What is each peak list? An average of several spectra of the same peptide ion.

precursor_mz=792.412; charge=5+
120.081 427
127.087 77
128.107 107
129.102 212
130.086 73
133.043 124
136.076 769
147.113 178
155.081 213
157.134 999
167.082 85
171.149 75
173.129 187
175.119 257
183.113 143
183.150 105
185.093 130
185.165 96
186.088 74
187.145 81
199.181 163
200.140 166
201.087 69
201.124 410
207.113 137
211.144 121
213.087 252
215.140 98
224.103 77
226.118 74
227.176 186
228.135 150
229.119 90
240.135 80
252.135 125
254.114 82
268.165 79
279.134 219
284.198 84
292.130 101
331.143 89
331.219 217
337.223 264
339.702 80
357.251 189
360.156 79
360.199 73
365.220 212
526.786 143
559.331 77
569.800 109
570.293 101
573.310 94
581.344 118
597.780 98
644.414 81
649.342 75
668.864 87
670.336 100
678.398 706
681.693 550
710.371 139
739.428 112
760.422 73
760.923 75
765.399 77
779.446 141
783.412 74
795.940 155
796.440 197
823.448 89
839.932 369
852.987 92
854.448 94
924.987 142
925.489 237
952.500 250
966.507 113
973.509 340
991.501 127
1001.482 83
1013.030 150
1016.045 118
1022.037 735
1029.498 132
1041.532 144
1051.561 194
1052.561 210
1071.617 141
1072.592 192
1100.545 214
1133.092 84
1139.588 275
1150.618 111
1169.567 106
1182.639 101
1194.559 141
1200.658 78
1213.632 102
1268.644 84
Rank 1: TVHVSDRGHAGFVTLAAEDYQLAALGQVVELHNVGQR - 90%
Modified residues: none
Intensity explained: 25%
Assignments:
ion	m/z
Imm-F	120.081
Imm-Y	136.076
a2+	173.129
y1+	175.119
b2-H2O+	183.113
b2+	201.124
y3+	360.199
y5+	573.310
y6+	710.371
y14++	760.422
y14++ iso1	760.923
y15++	795.940
y15++ iso1	796.440
y7+	823.448
b18++	924.987
b18++ iso1	925.489
y8+	952.500
y9+	1051.561
y9+ iso1	1052.561
y10+	1150.618

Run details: The specimen is from Escherichia coli. Fragment ions were generated by HCD.